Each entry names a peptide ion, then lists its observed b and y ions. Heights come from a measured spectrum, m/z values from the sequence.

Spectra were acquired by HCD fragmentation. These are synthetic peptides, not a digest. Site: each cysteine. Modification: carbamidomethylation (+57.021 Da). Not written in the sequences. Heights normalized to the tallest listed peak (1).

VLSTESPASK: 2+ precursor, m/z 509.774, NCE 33
#1 806.389[1.00] y8
#2 402.235[0.48] y4
#3 213.160[0.29] b2
#4 489.267[0.27] y5
#5 719.357[0.22] y7
#6 618.309[0.19] y6
#7 919.473[0.14] y9
#8 234.145[0.09] y2
#9 147.113[0.05] y1
#10 300.192[0.03] b3
#11 305.182[0.03] y3
#12 360.182[0.01] y7(2+)
#13 460.240[0.01] y9(2+)

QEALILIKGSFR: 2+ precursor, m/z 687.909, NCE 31
#1 820.504[1.00] y7
#2 707.420[0.61] y6
#3 933.588[0.60] y8
#4 594.336[0.49] y5
#5 466.241[0.36] y4
#6 1117.709[0.36] y10
#7 329.146[0.32] b3
#8 1046.672[0.28] y9
#9 258.108[0.22] b2
#10 442.230[0.22] b4
#11 559.358[0.14] y10(2+)
#12 555.314[0.12] b5
#13 175.119[0.10] y1
#14 467.298[0.08] y8(2+)
#15 668.398[0.07] b6
#16 1246.752[0.06] y11
#17 410.756[0.04] y7(2+)
#18 623.880[0.04] y11(2+)
#19 523.840[0.03] y9(2+)
#20 527.319[0.03] b10(2+)
#21 322.187[0.01] y2
#22 409.219[0.01] y3

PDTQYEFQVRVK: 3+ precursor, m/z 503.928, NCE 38
#1 147.113[1.00] y1
#2 629.409[0.56] y5
#3 776.478[0.56] y6
#4 442.193[0.51] b4
#5 501.351[0.47] y4
#6 213.087[0.41] b2
#7 314.135[0.27] b3
#8 402.282[0.25] y3
#9 905.520[0.23] y7
#10 1068.584[0.21] y8
#11 605.257[0.16] b5
#12 246.181[0.10] y2
#13 388.742[0.06] y6(2+)
#14 734.299[0.04] b6
#15 315.208[0.03] y5(2+)
#16 453.264[0.02] y7(2+)

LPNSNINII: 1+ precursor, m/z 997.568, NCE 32
#1 526.262[1.00] b5
#2 753.389[0.53] b7
#3 639.346[0.43] b6
#4 866.473[0.15] b8
#5 325.187[0.14] b3
#6 211.144[0.13] b2
#7 884.484[0.07] y8
#8 245.186[0.02] y2

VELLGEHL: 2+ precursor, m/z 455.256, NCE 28
#1 681.393[1.00] y6
#2 229.118[0.82] b2
#3 568.309[0.42] y5
#4 269.161[0.33] y2
#5 455.225[0.33] y4
#6 810.436[0.33] y7
#7 342.202[0.20] b3
#8 132.102[0.10] y1